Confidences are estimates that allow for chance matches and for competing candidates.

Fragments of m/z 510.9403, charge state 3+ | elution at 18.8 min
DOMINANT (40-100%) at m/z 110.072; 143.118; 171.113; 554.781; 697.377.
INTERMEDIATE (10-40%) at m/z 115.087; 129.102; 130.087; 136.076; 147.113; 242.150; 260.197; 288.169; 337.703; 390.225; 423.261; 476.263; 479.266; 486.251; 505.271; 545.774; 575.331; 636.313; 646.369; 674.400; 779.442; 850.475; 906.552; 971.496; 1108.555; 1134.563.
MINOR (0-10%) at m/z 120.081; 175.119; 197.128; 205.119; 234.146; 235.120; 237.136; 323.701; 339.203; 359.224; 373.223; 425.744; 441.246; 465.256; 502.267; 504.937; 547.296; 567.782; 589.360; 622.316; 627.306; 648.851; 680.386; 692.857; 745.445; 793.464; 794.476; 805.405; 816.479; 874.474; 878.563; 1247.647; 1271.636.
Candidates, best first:
#1 HPQRPYTLDYLK 90%
Modifications: none
Elemental formula: C71H107N19O19
Monoisotopic mass: 1529.7991 Da
Share of listed intensity explained: 41%
Backbone bonds with an ion: 5 of 11
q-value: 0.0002
Source protein: Acetyl-coenzyme A carboxylase carboxyl transferase subunit alpha (accA, Q9KPW8)
Species: Vibrio cholerae
Peak assignments: imm H 110.072; y11(2+) 697.377; b9(2+) 554.781; y1 147.113; imm Y 136.076; y1-18 129.102; y1-17 130.087; b10(2+) 636.313; b9-18(2+) 545.774; y3 423.261; y2 260.197; b9 1108.555; precursor-17(3+) 505.271; b2 235.120; precursor-18(3+) 504.937; y11(3+) 465.256; b11(2+) 692.857; y10(2+) 648.851; b10-18(2+) 627.306

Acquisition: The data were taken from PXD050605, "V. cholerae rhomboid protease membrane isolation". Organism: Vibrio cholerae O1 biovar El Tor str. N16961. Sample details: strain: N16961; material: membrane fraction; fraction: gel band 10. Digestion protease: trypsin. The spectra were recorded on Orbitrap Fusion Lumos.